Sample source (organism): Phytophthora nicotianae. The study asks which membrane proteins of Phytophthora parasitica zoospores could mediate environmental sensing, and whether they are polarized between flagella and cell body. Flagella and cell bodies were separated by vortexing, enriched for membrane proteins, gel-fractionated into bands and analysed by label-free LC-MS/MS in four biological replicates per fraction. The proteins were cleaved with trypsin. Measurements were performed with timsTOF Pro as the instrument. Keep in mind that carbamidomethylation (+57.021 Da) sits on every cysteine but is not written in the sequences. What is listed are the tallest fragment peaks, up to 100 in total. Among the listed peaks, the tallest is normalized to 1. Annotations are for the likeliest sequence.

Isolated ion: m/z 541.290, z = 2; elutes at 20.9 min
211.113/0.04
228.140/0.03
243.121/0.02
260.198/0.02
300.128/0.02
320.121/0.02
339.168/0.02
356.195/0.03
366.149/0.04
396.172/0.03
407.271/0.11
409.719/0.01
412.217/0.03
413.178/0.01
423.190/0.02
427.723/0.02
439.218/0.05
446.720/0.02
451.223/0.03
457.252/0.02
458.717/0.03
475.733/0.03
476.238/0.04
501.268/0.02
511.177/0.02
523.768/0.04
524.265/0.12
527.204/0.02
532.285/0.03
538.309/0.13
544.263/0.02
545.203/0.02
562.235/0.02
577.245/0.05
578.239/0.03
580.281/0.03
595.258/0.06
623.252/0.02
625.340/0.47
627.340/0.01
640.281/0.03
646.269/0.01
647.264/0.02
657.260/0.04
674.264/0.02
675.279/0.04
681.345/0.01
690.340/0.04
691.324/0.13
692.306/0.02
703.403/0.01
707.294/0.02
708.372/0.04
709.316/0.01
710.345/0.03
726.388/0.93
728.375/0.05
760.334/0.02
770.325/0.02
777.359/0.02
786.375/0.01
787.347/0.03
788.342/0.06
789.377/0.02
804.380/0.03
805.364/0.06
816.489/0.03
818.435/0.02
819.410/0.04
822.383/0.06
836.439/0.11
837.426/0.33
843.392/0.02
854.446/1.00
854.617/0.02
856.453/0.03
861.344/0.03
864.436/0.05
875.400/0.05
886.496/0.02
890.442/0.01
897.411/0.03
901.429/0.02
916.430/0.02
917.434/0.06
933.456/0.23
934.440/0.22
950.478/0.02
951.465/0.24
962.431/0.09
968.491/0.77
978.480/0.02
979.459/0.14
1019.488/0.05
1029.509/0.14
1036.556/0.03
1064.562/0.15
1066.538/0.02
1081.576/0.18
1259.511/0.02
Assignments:
* 260.198 = y2
* 407.271 = y3
* 538.309 = y4
* 625.340 = y5
* 726.388 = y6
* 854.446 = y7
* 427.723 = y7++
* 968.491 = y8
* 356.195 = b3
* 822.383 = b7
* 708.372 = y6-H2O
* 836.439 = y7-H2O
* 837.426 = y7-NH3
* 950.478 = y8-H2O
* 951.465 = y8-NH3
* 476.238 = y8-NH3++
* 339.168 = b3-NH3
* 804.380 = b7-H2O
* 805.364 = b7-NH3
* 532.285 = precursor-H2O++
* 1081.576 = precursor
* 366.149 = SMF internal
Plausible peptides: {"LNQTSMFIK": 0.99}
Chemical formula: C48H80N12O14S
Monoisotopic mass: 1080.5638 Da
Share of listed intensity explained: 60%
Bonds covered: 7 of 8
Observed mass: 1080.565 Da